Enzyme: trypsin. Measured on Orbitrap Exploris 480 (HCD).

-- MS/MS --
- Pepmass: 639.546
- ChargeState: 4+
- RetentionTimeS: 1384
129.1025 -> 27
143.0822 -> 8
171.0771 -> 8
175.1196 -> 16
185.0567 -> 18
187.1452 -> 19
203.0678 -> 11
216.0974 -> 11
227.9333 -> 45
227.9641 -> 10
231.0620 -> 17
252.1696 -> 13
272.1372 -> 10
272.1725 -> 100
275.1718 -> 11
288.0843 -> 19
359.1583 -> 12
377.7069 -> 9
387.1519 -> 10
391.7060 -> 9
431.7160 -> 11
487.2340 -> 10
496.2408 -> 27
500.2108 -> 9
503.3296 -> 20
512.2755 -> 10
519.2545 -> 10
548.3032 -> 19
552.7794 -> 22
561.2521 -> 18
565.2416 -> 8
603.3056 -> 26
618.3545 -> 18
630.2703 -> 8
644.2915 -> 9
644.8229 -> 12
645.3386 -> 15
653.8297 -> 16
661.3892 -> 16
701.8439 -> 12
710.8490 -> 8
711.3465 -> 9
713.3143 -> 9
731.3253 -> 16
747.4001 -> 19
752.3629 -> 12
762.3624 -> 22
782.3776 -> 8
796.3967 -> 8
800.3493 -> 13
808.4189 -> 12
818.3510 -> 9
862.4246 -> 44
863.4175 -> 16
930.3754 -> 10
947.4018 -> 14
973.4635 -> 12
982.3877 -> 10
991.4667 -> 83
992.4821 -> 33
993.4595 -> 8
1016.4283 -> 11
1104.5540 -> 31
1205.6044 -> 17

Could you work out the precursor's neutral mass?
With 1.00728 as the proton mass, (m/z − 1.00728) × 4 = 2554.155 Da.

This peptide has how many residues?
23 residues.

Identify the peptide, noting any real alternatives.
{"N[Deamidated]DGVKESSESTNTTIEDEDTKVR": "98%"}

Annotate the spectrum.
y1 at 175.1196; a2 at 203.0678; int. TN at 216.0974; b2 at 231.0620; y4++ at 252.1696; b3 at 288.0843; a4 at 359.1583; b4 at 387.1519; y7++ at 431.7160; y8-H2O++ at 487.2340; y8++ at 496.2408; y4 at 503.3296; y9++ at 552.7794; y10++ at 603.3056; y5 at 618.3545; b6 at 644.2915; y11-H2O++ at 644.8229; y11++ at 653.8297; y12-H2O++ at 701.8439; y12++ at 710.8490; y12++ isotope at 711.3465; b7-H2O at 713.3143; b7 at 731.3253; y6 at 747.4001; y13-H2O++ at 752.3629; b8-H2O at 800.3493; b8 at 818.3510; y7 at 862.4246; b9-NH3 at 930.3754; b9 at 947.4018; y8-H2O at 973.4635; y8 at 991.4667; b10-H2O at 1016.4283; y9 at 1104.5540; y10 at 1205.6044

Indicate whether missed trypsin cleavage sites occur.
2, namely after K5 and K21.

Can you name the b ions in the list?
b2, b3, b4, b6, b7, b8 and b9.

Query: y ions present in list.
y1, y4, y5, y6, y7, y8, y9, y10, y11 and y12.

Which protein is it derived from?
Calcium/calmodulin-dependent protein kinase type II subunit alpha (Camk2a, P11798, Mus musculus), residues 324 to 346 (other genes whose proteins hold it: 1).